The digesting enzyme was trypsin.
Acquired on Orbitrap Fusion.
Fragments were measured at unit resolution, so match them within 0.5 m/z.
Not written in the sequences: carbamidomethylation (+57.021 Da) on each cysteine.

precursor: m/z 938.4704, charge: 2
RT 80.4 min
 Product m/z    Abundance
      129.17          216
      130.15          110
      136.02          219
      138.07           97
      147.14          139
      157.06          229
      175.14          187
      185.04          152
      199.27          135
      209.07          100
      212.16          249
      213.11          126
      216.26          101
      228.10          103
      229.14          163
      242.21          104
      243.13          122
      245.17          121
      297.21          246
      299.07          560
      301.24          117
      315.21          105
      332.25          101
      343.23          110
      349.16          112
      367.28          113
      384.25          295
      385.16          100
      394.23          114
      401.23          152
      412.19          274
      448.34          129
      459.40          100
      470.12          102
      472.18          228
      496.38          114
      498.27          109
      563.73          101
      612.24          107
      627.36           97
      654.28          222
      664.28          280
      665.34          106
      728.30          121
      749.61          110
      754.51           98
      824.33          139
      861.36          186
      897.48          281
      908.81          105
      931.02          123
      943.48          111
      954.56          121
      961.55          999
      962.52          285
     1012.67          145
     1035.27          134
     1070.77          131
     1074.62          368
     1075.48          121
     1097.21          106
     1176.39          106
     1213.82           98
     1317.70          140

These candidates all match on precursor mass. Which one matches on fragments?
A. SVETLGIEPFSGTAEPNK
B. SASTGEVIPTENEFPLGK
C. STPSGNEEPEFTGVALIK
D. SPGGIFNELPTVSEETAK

Answer: D, SPGGIFNELPTVSEETAK.

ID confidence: secure
What each peak is: 129.17 is y1-H2O | 147.14 is y1 | 157.06 is a2 | 185.04 is b2 | 242.21 is b3 | 299.07 is b4 | 301.24 is y3-H2O | 384.25 is a5 | 394.23 is b5-H2O | 412.19 is b5 | 448.34 is y4 | 664.28 is y6 | 665.34 is y6 M+1 | 897.48 is b9-H2O | 943.48 is y9-H2O | 961.55 is y9 | 962.52 is y9 M+1 | 1012.67 is b10 | 1074.62 is y10 | 1075.48 is y10 M+1 | 1317.70 is y12